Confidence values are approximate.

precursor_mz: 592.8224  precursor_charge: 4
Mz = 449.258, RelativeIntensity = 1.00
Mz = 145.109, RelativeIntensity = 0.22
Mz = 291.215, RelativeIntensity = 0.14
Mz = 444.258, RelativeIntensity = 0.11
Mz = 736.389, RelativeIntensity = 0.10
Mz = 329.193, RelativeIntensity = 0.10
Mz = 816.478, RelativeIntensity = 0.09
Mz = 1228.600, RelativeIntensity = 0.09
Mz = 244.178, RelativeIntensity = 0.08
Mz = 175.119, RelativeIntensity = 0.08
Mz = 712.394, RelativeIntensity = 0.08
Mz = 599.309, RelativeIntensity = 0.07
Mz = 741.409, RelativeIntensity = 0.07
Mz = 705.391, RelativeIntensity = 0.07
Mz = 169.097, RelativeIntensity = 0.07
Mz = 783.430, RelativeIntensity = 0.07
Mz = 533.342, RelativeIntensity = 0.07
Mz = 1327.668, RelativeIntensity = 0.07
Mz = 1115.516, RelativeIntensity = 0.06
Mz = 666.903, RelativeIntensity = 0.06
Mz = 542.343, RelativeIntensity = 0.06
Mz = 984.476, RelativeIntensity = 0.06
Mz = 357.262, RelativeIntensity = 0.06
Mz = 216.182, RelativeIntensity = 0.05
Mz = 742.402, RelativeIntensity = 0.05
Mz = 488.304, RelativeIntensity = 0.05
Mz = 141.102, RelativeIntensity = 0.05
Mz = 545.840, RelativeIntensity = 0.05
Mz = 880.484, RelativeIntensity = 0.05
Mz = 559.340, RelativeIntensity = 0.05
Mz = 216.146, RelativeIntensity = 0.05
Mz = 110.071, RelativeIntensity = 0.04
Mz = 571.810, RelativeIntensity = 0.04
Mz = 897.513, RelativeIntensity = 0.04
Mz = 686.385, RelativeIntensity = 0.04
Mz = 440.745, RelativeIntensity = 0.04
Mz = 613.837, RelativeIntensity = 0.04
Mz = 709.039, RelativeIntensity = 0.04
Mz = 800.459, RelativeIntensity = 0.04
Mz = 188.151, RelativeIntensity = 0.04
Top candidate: (itraq4)-VLMATNRPDTLDPALMRPGR
Conf.: 90%
Mods: an iTRAQ 4-plex tag on the N-terminus; Theoretical neutral mass: 2367.2637 Da; Cleavages seen: 9 of 19; Taxon: Mus musculus; Neutral mass: 2367.260 Da; Residues the ladder does not order: T5-D9, T10-D12, A14-R17, P18-G19
Labelled peaks: 141.102 -> internal-PA-CO | 145.109 -> whole tag | 169.097 -> internal-PA | 175.119 -> y1 | 216.182 -> a1 | 244.178 -> b1 | 329.193 -> y3 | 357.262 -> b2 | 440.745 -> y8-NH3^2 | 449.258 -> y8^2 | 488.304 -> b3 | 559.340 -> b4 | 571.810 -> b9^2 | 599.309 -> y5-NH3 | 613.837 -> y11^2 | 709.039 -> y19^3 | 712.394 -> y6-NH3 | 736.389 -> b12^2 | 783.430 -> y7-NH3 | 800.459 -> y7 | 880.484 -> y8-NH3 | 897.513 -> y8

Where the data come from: Origin (species): Mus musculus. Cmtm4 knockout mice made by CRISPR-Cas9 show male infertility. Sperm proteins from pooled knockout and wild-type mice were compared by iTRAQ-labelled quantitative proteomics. Recorded for this sample: material: sperm; itraq mix: Cmtm4 knockout and wild type. The peptides come from proteins digested with trypsin. The instrument in this experiment was Q Exactive.